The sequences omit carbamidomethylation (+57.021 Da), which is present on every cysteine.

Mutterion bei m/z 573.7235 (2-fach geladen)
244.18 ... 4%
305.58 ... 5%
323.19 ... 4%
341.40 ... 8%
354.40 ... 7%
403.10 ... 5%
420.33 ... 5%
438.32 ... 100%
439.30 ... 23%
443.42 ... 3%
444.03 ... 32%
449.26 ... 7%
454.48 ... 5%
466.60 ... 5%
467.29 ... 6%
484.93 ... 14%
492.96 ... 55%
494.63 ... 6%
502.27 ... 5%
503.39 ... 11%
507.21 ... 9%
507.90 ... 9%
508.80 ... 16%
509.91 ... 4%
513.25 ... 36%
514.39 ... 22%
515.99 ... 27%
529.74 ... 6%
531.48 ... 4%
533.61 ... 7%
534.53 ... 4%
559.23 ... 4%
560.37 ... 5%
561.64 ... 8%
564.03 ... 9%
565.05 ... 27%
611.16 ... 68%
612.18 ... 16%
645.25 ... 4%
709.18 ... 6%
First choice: ARS(+79.97)M(+15.99)S(+79.97)PPPK, very high, 99%
Precursor mass error: -1.5 ppm; Bond coverage: 3 of 8; Protein: Serine/arginine-rich splicing factor 6 (Srsf6, Q3TWW8)
Peak assignments: 244.18 (y2) | 323.19 (y3-H2O) | 341.40 (y3) | 438.32 (y4) | 439.30 (y4 13C) | 507.21 (y5-H3PO4) | 565.05 (p-H2O++) | 611.16 (b5-H3PO4) | 612.18 (b5-H3PO4 13C) | 709.18 (b5)

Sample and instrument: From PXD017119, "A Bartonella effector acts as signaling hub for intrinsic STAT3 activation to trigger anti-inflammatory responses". The biological source of the sample is Mus musculus. Experimental condition: strain: JAWS II; extract: TiO2 phosphopeptide enrichment. Instrument for these spectra: LTQ Orbitrap Elite. Fragment m/z values are accurate only to about 0.5.